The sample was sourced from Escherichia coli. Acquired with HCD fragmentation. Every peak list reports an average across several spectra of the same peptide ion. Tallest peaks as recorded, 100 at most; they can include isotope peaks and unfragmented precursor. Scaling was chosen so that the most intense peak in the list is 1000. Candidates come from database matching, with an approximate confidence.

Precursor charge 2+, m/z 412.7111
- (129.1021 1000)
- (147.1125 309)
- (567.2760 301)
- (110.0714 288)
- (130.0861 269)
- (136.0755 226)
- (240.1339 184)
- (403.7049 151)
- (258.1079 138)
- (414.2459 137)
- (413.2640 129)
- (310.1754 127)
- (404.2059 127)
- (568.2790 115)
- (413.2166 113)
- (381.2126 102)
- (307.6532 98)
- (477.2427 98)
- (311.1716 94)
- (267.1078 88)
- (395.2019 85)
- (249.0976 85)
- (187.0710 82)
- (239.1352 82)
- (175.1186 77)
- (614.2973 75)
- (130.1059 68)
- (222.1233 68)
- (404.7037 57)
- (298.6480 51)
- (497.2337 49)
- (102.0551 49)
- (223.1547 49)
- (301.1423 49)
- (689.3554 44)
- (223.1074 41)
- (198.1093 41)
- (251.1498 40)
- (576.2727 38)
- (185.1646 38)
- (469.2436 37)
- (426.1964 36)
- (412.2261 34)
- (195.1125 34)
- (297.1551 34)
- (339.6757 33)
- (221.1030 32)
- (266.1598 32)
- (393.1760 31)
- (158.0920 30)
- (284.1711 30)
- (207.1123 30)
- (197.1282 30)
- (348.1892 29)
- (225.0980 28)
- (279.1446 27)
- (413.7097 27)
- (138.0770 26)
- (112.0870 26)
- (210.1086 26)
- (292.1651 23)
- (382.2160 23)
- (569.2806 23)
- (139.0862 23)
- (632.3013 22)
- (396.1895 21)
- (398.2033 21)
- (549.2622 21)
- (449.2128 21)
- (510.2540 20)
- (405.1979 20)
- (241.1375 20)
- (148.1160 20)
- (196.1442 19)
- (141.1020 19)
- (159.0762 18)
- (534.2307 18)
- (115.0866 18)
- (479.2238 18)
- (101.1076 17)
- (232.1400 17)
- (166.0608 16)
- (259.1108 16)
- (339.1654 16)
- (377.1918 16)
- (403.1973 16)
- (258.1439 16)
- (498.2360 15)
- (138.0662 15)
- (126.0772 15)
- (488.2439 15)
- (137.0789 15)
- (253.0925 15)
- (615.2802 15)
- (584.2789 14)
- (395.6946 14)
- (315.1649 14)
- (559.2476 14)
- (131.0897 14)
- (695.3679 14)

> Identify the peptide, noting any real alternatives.
1. EKGEAYK: 99%

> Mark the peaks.
129.10	y1-H2O
147.11	y1
567.28	y5
130.09	y1-NH3
136.08	imm Y
240.13	b2-H2O
403.70	p-H2O^2+
258.11	int(GEA)
310.18	y2
404.21	p-H2O^2+ iso1
568.28	y5 iso1
381.21	y3
130.11	y1-H2O iso1
404.70	p-H2O^2+ iso2
497.23	b5-H2O
102.06	a1
426.20	b4-H2O
297.16	b3-H2O
339.68	y6-NH3^2+
348.19	y6^2+
292.17	y2-H2O
382.22	y3 iso1
569.28	y5 iso2
549.26	y5-H2O
510.25	y4
405.20	p-H2O^2+ iso3
241.14	b2-H2O iso1
148.12	y1 iso1
101.11	imm K
259.11	int(GEA) iso1
258.14	b2
498.24	b5-H2O iso1
137.08	imm Y iso1
315.16	b3
131.09	y1-NH3 iso1
695.37	y6

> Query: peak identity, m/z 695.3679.
The peak at m/z 695.3679 is y6: the last 6 residues (KGEAYK), charge 1+.

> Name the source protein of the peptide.
Cytochrome bo(3) ubiquinol oxidase subunit 1 (cyoB, P0ABI8), residues 569 to 575.

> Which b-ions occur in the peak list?
b2 and b3.

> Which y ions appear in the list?
y1, y2, y3, y4, y5 and y6.